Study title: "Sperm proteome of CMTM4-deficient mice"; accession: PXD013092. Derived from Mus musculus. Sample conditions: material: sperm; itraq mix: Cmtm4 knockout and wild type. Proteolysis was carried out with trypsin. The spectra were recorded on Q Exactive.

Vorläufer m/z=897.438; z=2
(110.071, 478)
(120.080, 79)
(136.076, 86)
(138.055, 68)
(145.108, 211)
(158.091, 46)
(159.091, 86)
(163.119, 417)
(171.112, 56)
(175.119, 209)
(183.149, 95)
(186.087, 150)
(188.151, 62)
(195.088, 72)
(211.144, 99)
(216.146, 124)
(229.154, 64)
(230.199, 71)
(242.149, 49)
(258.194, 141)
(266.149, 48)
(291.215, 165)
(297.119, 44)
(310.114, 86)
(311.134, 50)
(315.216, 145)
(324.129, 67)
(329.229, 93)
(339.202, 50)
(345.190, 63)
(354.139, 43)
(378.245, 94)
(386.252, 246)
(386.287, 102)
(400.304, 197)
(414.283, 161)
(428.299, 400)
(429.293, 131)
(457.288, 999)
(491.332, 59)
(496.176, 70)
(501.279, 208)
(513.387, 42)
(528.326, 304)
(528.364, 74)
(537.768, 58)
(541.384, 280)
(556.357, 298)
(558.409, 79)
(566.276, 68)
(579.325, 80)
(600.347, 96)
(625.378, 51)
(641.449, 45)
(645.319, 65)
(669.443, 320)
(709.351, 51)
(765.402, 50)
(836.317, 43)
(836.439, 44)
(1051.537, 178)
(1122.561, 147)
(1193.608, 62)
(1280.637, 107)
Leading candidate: [Acetyl]-TGQGQSAAGSAAWSAVFR, probability 0.90
Modified residues: acetylation on the N-terminus | Chemical formula: C77H116N24O26 | Theoretical neutral mass: 1792.8493 Da | Bonds covered: 8 of 17 | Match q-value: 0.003 | From protein: Solute carrier family 25 member 32 (Slc25a32, Q8BMG8) | Position in protein: 2-19 | Species: Mus musculus | Precursor neutral mass: 1792.861 Da | Stretches of unproven order: T1-Q5, G9-A11, S14-F17
Peak identities:
mz,ion
175.119,y1
579.325,y5
765.402,y6
836.439,y7
1051.537,y10
1122.561,y11
1193.608,y12
1280.637,y13
158.091,y1-NH3
311.134,b3-H2O
120.080,immonium F
159.091,immonium W